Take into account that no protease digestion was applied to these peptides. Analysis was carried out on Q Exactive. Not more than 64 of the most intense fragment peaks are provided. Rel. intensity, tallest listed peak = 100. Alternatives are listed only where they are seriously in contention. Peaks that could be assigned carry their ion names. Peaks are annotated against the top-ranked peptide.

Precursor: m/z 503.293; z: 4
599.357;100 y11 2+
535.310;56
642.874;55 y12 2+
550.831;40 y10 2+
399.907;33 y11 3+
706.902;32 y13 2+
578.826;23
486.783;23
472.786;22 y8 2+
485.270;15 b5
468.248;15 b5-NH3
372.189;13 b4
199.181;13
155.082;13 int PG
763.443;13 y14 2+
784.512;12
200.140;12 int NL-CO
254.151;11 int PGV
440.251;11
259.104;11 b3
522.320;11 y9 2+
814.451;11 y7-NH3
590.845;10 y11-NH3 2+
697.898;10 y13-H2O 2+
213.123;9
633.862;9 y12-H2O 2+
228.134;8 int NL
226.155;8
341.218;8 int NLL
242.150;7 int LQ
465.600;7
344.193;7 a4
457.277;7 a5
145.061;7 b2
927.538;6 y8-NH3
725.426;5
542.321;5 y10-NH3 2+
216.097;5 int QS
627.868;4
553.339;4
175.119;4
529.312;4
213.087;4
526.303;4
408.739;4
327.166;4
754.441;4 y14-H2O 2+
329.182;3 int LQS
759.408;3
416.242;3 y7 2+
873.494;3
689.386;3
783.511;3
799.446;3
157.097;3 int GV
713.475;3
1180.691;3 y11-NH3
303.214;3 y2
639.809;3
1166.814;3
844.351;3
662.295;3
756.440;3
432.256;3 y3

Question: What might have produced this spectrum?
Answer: GSNLLLQSPGVLTAARERK - firm

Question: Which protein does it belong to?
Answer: Protein EVI2A (Evi2a, P20934, Mus musculus), residues 196 to 214.

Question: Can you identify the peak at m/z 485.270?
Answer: mz=485.270; ion=b5; description=the first 5 residues (GSNLL), charge 1+

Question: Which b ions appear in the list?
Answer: b2, b3, b4 and b5.